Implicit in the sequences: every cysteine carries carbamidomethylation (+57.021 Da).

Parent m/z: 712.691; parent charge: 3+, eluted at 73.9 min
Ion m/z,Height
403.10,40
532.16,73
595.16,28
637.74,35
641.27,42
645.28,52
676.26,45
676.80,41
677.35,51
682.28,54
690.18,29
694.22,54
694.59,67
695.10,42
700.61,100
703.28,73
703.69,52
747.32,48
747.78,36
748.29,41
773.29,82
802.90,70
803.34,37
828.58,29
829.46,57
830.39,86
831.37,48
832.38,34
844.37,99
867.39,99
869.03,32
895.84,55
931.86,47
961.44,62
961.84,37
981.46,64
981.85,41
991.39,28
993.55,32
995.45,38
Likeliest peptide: DVMTDKPGVTTFAQLEEVR
Assignment confidence: high
Modified residues: none; Monoisotopic mass: 2135.0569 Da; Share of listed intensity explained: 41%; Bond coverage: 11 of 18; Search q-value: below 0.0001; Neutral mass: 2135.051 Da; Stretches of unproven order: D1-V2, T4-K6, P7-T11
Explained peaks:
- y3 +EVR, 403.10
- y4 +E, 532.16
- y5 +L, 645.28
- y6 +Q, 773.29
- y7 +A, 844.37
- y8 +F, 991.39
- y16++, 895.84
- y17++ +M, 961.44
- b6, 690.18
- b13++, 682.28
- b15++ +QL, 802.90
- b16++ +E, 867.39
- b17++ +E, 931.86
- b18++ +V, 981.46

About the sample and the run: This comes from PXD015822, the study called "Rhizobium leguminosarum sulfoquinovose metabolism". In terms of species, the sample is from Rhizobium cf. leguminosarum. Experimental condition: material: whole cell lysate; treatment: sulfoquinovose. Digestion was done with trypsin. The instrument was LTQ Orbitrap Elite, and the fragmentation method was CID. Fragment m/z values are accurate only to about 0.5.